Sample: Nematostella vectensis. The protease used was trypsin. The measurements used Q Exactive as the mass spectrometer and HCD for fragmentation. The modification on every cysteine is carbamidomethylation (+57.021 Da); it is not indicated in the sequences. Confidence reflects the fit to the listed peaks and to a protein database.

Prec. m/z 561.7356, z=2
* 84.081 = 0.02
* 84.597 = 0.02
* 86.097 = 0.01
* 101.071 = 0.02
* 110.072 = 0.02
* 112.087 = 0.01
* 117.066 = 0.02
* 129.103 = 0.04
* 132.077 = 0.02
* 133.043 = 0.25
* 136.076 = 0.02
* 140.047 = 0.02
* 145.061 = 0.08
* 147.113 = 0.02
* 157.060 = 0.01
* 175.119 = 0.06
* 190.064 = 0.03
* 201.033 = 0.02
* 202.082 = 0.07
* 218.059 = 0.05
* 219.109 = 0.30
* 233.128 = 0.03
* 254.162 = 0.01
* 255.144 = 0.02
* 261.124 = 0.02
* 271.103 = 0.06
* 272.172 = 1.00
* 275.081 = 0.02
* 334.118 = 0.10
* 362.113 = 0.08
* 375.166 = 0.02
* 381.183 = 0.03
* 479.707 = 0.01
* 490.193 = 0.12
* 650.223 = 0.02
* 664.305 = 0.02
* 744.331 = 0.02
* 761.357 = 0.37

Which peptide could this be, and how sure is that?
SGGCPYNDPR (prob. 0.99)

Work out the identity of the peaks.
112.087  immonium R-17
117.066  a2
133.043  immonium C(cam)
136.076  immonium Y
145.061  b2
175.119  y1
190.064  int. GC-28
202.082  b3
218.059  int. GC
233.128  int. PY-28
254.162  y2-18
255.144  y2-17
261.124  int. PY
272.172  y2
275.081  int. GGC
334.118  a4
362.113  b4
375.166  int. PYN
381.183  y6(2+)
490.193  int. PYND
664.305  y5
744.331  y6-17
761.357  y6

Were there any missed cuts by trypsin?
The peptide contains none.

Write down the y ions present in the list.
y1, y2, y5 and y6.

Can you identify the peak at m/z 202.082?
m/z 202.082: b3, the first 3 residues (SGG), charge 1+.

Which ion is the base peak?
For m/z 272.172, the assignment is y2: the last 2 residues (PR), charge 1+.